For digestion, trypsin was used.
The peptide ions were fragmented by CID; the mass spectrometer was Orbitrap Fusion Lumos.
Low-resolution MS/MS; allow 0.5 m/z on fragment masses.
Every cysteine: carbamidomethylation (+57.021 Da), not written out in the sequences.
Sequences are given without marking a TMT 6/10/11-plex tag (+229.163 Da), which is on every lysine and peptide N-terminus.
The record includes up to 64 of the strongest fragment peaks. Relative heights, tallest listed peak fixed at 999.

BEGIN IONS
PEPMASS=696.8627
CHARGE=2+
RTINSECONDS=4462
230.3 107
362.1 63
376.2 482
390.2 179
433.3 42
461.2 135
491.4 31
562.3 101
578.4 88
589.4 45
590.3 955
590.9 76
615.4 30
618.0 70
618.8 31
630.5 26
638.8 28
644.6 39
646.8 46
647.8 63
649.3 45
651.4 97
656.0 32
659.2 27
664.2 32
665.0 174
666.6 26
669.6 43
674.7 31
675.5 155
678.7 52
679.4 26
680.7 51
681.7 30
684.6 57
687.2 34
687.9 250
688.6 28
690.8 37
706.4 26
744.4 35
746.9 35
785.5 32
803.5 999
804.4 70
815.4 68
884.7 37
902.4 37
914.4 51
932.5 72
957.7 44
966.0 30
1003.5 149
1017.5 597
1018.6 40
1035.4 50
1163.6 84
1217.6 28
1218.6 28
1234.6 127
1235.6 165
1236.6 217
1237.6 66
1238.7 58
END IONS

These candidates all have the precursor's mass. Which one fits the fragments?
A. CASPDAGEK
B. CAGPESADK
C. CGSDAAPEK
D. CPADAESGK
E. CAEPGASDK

Answer: E
Matched b and y ions per candidate: 7 for A, 12 for B, 6 for C, 7 for D and 16 for E.

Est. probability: 99%
Fragment annotation:
- y_1, 376.2
- y_2, 491.4
- y_3, 578.4
- y_5, 706.4
- y_6, 803.5
- y_7, 932.5
- y_8, 1003.5
- b_1, 390.2
- b_2, 461.2
- b_3, 590.3
- b_5, 744.4
- b_6, 815.4
- b_7, 902.4
- b_8, 1017.5
- y_7-H2O, 914.4
- a_1, 362.1
- a_2, 433.3
- a_3, 562.3
- precursor-H2O++, 687.9
- y_6 M+1, 804.4
- b_8 M+1, 1018.6